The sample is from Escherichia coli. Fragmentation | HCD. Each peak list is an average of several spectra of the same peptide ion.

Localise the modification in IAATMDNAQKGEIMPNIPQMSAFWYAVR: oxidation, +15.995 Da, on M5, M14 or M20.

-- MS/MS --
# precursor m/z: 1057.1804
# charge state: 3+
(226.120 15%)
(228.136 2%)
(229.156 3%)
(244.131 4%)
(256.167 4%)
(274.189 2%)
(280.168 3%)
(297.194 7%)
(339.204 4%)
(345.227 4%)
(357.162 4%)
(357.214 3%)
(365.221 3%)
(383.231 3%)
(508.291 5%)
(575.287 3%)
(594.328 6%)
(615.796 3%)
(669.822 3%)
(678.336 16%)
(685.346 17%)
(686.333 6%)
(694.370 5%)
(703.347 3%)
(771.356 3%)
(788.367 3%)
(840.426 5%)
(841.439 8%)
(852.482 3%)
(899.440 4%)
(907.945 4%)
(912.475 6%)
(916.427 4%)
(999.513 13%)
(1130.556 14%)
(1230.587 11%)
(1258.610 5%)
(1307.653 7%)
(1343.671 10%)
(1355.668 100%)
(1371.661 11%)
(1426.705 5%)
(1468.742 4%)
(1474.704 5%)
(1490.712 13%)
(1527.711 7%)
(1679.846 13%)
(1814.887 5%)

IAATMDNAQKGEIM(ox)PNIPQMSAFWYAVR, modified at M14. y11++ at 678.336, y9+ at 1130.556 and y11+ at 1355.668 can be explained by M14 but not by M20. b9+ at 916.427, b12+ at 1230.587 and b13+ at 1343.671: consistent with M14, not with M5.

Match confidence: very strong
Fragment matches:
y2+	274.19
y3+	345.23
y4+	508.29
y5+	694.37
y6+	841.44
y7+	912.48
y8+	999.51
y9+	1130.56
y10+	1258.61
y11+	1355.67
y11++	678.34
y12+	1468.74
y14+	1679.85
y14++	840.43
b3+	256.17
b4+	357.21
b8+	788.37
b9+	916.43
b12+	1230.59
b12++	615.80
b13+	1343.67
b14+	1490.71
b17+	1814.89
b17++	907.95
y11-NH3++	669.82
b4-H2O+	339.20
b14-CH4SO+	1426.71
b17-NH3++	899.44
PQ internal	226.12
NI internal	228.14
AAT internal	244.13
PQM internal	357.16